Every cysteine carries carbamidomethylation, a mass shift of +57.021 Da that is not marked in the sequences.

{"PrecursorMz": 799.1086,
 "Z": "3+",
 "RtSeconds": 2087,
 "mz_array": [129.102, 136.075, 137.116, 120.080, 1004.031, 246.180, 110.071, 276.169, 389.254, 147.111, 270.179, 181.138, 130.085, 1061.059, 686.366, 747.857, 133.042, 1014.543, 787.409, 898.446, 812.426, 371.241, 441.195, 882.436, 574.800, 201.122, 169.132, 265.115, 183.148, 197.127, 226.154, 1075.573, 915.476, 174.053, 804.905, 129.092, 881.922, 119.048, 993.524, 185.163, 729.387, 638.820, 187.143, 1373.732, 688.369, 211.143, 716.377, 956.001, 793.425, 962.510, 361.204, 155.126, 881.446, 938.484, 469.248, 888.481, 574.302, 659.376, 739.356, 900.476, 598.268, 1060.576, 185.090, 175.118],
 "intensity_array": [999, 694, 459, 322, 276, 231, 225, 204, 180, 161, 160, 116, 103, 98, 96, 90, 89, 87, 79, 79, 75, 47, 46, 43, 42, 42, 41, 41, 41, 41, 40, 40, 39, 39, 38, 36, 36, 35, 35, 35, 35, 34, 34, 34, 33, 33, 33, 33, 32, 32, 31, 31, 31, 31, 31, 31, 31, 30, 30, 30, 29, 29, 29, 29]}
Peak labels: y1 147.111 | y2 246.180 | y3 361.204 | y6 686.366 | y7 787.409 | y8 915.476 | y9 1014.543 | y13 1373.732 | y18++ 1004.031 | y19++ 1060.576 | b2 276.169 | b3 389.254 | b19++ 1075.573 | y1-H2O 129.102 | y1-NH3 130.085 | y8-NH3 898.446 | y16-H2O++ 882.436 | b3-H2O 371.241 | precursor-NH3+++ 793.425 | internal-PEVD 441.195 | Imm-F 120.080
Possible peptides:
1. FKLPKFNFSGSKVQTPEVDVK (99%)
Mods: none
Elemental formula: C112H175N27O31
Protein: Neuroblast differentiation-associated protein AHNAK (AHNAK, Q09666)
Protein positions: 3352-3372
Order not fixed by the main ion series: F1-K2, P4-F8, S9-K12, P16-V18

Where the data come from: The sample material stems from Homo sapiens. Frag. method: HCD.